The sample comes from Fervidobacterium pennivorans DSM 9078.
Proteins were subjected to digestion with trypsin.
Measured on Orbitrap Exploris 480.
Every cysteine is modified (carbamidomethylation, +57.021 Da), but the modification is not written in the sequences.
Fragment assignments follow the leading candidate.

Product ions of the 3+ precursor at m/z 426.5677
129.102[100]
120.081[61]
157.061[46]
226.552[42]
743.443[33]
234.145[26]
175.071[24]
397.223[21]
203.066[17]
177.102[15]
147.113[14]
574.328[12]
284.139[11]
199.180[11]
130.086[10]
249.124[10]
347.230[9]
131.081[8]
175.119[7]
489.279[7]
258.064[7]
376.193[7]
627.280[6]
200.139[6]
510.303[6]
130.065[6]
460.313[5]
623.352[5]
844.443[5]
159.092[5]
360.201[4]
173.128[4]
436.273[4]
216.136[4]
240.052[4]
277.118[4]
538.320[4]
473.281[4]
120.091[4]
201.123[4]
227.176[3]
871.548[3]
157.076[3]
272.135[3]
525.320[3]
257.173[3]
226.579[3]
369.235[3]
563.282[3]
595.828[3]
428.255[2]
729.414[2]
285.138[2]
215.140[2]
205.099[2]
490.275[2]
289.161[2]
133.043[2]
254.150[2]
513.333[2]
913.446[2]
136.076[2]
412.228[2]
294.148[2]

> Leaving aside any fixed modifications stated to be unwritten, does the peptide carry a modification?
No, none to report.

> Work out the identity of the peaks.
120.081 is imm F, 129.102 is y1-H2O+, 130.086 is y1-NH3+, 147.113 is y1+, 159.092 is imm W, 175.071 is a2+, 203.066 is b2+, 216.136 is y2-H2O+, 234.145 is y2+, 347.230 is y3+, 397.223 is internal PWL, 436.273 is y7++, 460.313 is y4+, 510.303 is internal PWLI, 525.320 is internal KPWL, 538.320 is y9++, 595.828 is y10++, 743.443 is y6+, 871.548 is y7+

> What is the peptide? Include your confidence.
SDGFKPWLISK, 99%

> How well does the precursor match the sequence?
The calculated m/z equals 426.5678; accordingly, the error equals -0.2 ppm.

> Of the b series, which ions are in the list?
b2.

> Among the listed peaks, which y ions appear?
y1, y2, y3, y4, y6, y7, y9 and y10.

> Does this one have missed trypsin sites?
Missed sites: 0.